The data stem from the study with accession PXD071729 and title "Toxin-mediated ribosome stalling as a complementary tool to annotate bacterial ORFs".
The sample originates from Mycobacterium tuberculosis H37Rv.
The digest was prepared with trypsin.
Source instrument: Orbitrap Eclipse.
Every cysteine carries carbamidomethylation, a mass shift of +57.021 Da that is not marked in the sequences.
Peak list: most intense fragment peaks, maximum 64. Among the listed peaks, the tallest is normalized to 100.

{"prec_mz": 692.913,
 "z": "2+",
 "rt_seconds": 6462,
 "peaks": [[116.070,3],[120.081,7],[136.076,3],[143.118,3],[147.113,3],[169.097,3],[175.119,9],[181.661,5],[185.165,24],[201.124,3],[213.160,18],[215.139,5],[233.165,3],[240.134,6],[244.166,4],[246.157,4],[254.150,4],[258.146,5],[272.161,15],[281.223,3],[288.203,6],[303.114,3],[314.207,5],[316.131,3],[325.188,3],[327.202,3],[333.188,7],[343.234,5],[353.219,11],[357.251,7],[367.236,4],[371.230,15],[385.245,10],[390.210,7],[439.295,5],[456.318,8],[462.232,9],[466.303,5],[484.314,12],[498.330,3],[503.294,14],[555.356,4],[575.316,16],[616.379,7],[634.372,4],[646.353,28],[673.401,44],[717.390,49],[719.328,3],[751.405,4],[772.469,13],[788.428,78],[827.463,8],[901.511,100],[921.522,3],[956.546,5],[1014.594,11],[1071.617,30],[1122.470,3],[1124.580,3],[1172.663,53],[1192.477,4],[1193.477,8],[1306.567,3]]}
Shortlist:
- VLTGILAAALESAR: 99%
Modified residues: none | Chemical formula: C61H109N17O19 | Theoretical neutral mass: 1383.8086 Da | Share of listed intensity explained: 71% | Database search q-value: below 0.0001 | Order taken from the database: V1-L2
Marked peaks:
y1 175.119
a2 185.165
b2 213.160
internal LT 215.139
y2 246.157
internal LTG-H2O 254.150
internal LTG 272.161
b3 314.207
internal LAAA 327.202
y3 333.188
a4 343.234
b4-H2O 353.219
b4 371.230
internal LTGI 385.245
a5 456.318
y4 462.232
b5-H2O 466.303
b5 484.314
y5 575.316
y13-H2O++ 634.372
y6 646.353
y7 717.390
y8 788.428
y9 901.511
y10 1014.594
y11 1071.617
y12 1172.663